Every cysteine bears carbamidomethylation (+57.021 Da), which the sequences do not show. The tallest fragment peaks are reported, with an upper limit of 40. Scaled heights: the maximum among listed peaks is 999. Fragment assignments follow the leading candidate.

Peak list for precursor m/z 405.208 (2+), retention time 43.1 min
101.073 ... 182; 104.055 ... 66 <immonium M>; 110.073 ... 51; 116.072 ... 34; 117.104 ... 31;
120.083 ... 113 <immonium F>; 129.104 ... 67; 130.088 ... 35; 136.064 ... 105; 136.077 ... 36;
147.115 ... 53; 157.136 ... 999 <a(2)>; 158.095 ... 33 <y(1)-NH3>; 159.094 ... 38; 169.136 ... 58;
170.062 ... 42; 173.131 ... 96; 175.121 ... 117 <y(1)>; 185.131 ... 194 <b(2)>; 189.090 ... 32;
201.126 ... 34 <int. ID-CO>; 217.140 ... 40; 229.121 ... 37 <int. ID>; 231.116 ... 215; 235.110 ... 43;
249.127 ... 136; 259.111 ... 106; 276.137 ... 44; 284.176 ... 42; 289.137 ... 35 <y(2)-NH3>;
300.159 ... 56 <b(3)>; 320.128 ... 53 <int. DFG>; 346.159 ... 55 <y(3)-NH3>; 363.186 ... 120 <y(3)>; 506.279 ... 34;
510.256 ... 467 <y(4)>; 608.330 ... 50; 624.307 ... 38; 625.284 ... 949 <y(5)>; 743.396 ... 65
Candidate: AIDFGMR, 95%
PTMs: none
Explained intensity: 67%
Bonds covered: 4 of 6
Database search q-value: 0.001
Source protein: Aspartyl/glutamyl-tRNA(Asn/Gln) amidotransferase subunit B (gatB, A0AAW9JTS0)
Protein positions: 55-61

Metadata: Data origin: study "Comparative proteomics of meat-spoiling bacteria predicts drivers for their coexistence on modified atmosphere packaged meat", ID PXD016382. The sample: material: bacterial cells; medium: meat simulation medium; time: exponential growth phase. The digesting enzyme was trypsin. The mass spectrometer used was Q Exactive HF-X, with HCD as the fragmentation method.